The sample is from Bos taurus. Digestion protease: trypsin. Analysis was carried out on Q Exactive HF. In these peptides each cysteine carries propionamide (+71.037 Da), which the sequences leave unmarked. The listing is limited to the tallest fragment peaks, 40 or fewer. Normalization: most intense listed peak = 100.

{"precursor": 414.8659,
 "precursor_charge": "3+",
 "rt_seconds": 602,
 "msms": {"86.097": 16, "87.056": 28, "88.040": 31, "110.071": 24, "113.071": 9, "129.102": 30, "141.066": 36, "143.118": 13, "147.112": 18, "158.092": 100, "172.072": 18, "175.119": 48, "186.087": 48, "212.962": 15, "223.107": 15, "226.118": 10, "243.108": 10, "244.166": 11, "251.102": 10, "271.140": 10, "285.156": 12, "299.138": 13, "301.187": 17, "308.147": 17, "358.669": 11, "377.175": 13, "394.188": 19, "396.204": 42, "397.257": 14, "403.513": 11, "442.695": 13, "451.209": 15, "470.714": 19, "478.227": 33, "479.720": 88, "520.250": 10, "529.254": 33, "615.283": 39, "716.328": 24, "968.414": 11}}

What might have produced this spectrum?
- NAVGNATHTSDR [0.99]

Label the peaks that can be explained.
158.092	a2
479.720	y9++
175.119	y1
186.087	b2
615.283	y5
478.227	y4
529.254	y10++
88.040	imm(D)
87.056	a1
716.328	y6
110.071	imm(H)
394.188	y7++
470.714	y9-H2O++
172.072	internal-GN
308.147	y5++
451.209	y8++
377.175	y3
442.695	y8-NH3++
299.138	y5-H2O++
285.156	b3
358.669	y6++
271.140	internal-VGN
520.250	y10-H2O++
243.108	internal-GNA

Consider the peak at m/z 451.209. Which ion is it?
You are looking at y8++ at m/z 451.209, which corresponds to the last 8 residues (NATHTSDR), charge 2+.

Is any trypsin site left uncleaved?
No missed cleavages.

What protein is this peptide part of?
Breast cancer anti-estrogen resistance protein 1 (BCAR1, Q29RQ6), residues 540 to 551.